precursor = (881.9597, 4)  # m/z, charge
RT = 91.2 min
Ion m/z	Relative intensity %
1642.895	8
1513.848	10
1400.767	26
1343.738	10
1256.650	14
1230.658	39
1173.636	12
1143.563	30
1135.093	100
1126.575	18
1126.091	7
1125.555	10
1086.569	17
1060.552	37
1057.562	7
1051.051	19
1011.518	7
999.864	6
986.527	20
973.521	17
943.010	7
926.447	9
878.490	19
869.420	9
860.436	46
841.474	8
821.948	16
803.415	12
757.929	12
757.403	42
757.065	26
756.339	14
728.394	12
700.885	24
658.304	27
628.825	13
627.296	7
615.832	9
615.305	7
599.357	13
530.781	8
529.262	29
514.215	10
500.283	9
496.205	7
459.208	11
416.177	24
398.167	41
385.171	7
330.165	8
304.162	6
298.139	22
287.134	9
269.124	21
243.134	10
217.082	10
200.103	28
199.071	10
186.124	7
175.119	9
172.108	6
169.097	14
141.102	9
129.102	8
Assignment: [+43.0058]-GVSELEVGKSNLPAESELELGLGLSLGGGAWKER
Assignment confidence: 85%
Runners-up: something else - 15%
Elemental formula: C153H250N42O53
Bonds covered: 24 of 33
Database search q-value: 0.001
Precursor neutral mass: 3523.810 Da
Stretches of unproven order: G1-V2, V7-N11, G28-K32
Fragment assignments:
* 1135.093 = y22++
* 860.436 = y8
* 757.403 = y22+++ isotope
* 398.167 = b4-H2O
* 1230.658 = y12
* 1060.552 = y10
* 1143.563 = b11
* 529.262 = b5
* 200.103 = b2
* 658.304 = b6
* 1400.767 = y14
* 757.065 = y22+++
* 416.177 = b4
* 700.885 = y14++
* 298.139 = int(PAE)
* 269.124 = b3-H2O
* 986.527 = y19++
* 1051.051 = y20++
* 878.490 = y17++
* 1126.575 = y22-NH3++
* 973.521 = y9
* 1086.569 = y21++
* 821.948 = y16++
* 169.097 = int(PA)
* 1256.650 = b12
* 628.825 = b12++
* 803.415 = y7
* 1173.636 = y11
* 459.208 = int(SELE)
* 199.071 = int(SE-H2O)
* 217.082 = int(SE)
* 1513.848 = y15
* 243.134 = int(EL)
* 514.215 = int(PAESE)
* 1343.738 = y13
* 1125.555 = b11-H2O
* 287.134 = b3
* 615.832 = y12++
* 175.119 = y1
* 141.102 = int(PA-CO)
* 530.781 = y10++
* 330.165 = int(SEL)
* 1642.895 = y16
* 627.296 = int(PAESEL)
* 943.010 = y18++
* 186.124 = int(GK)
* 1126.091 = y22-H2O++
* 1011.518 = b10-H2O
* 385.171 = int(PAES)
* 304.162 = y2
* 172.108 = a2

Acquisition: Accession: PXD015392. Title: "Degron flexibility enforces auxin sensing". This one is from Arabidopsis thaliana. In vitro reconstitution of auxin-triggered, SCF-TIR1-dependent ubiquitylation of the Arabidopsis AUX/IAA proteins IAA7 and IAA12, analysed by LC-MS to map ubiquitylated lysines. Related experiments use DSBU crosslinking mass spectrometry of TIR1-AUX/IAA complexes with and without auxin. The digest was prepared with trypsin. Acquired on Q Exactive Plus.